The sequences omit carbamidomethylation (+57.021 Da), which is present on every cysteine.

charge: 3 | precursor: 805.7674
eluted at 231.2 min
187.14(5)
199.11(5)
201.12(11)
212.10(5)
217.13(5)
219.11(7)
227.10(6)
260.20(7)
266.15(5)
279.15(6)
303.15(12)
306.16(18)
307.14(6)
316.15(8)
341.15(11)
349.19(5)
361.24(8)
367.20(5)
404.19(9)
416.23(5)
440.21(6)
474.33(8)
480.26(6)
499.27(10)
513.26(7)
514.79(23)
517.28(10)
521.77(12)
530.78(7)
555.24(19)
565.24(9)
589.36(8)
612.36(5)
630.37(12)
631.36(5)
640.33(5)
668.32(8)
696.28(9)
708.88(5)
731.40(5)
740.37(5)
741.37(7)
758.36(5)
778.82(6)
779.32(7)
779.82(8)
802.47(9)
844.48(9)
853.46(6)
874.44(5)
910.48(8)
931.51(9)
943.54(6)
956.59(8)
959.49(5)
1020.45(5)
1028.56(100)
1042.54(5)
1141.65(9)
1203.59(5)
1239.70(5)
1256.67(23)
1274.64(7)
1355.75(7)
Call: (carb)-MKTILSNQTVDIPENVDITLK [99%]
Mods: carbamylation on the N-terminus
Chemical formula: C104H179N27O36S
Mass error: +3.2 ppm
Matched intensity: 65%
Peak assignments: internal PE-CO at 199.11, internal LS at 201.12, internal PE at 227.10, y2 at 260.20, b2 at 303.15, internal TVD at 316.15, internal PEN at 341.15, y3 at 361.24, b3 at 404.19, b7²⁺ at 416.23, internal PENV at 440.21, y4 at 474.33, b8²⁺ at 480.26, b4-H2O at 499.27, y9²⁺ at 514.79, b4 at 517.28, b9-H2O²⁺ at 521.77, b9²⁺ at 530.78, internal PENVD at 555.24, y5 at 589.36, b5-H2O at 612.36, b5 at 630.37, internal PENVDI at 668.32, y7 at 802.47, y8 at 931.51, b8 at 959.49, y9 at 1028.56, b9-H2O at 1042.54, y10 at 1141.65, y11 at 1256.67, b11 at 1274.64, y12 at 1355.75

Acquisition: This one is from Homo sapiens. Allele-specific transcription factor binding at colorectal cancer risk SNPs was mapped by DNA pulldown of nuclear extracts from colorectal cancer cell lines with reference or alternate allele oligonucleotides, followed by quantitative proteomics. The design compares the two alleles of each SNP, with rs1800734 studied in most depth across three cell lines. The sample: strain: LoVo. Enzyme used for proteolysis: trypsin. The fragmentation method was HCD.